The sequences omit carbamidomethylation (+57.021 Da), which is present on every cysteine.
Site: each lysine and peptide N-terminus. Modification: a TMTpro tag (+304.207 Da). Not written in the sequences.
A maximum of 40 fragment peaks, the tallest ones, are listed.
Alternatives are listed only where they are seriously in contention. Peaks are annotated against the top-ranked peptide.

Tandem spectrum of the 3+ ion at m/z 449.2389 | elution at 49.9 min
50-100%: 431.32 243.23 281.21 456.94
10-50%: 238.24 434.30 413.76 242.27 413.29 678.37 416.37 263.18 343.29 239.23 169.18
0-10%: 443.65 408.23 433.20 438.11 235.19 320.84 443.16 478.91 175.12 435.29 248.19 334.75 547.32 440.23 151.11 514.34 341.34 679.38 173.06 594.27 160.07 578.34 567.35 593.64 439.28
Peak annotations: 175.12 y1 +R, 547.32 y4 +CLV, 678.37 y5 +M, 408.23 y6^2 +H, 456.94 y7^2 +P, 434.30 b1 +E, 334.75 b3^2 +PH, 443.65 precursor-H2O^3, 435.29 b1+i, 679.38 y5+i
Proposed sequence: EPHMCLVR, good, 95%
Elemental formula: C51[13C]7H97N15[15N]2O15S2; Calculated mass: 1344.6967 Da; Precursor mass error: -1.4 ppm; Share of listed intensity explained: 22%; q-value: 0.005; Species: Homo sapiens; Measured neutral mass: 1344.695 Da

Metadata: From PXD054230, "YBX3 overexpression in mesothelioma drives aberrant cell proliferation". Species sampled: Homo sapiens. Conditions of this sample: material: cultured cells; extract: OOPS interface (RNA-bound proteins); mixed conditions: mesothelioma patient-derived cell lines 7T, 8T, 13T and healthy primary control cells. Digested with trypsin. The measurements used Orbitrap Fusion Lumos as the mass spectrometer and CID for fragmentation. Fragment masses are of low resolution, good to about 0.5 m/z.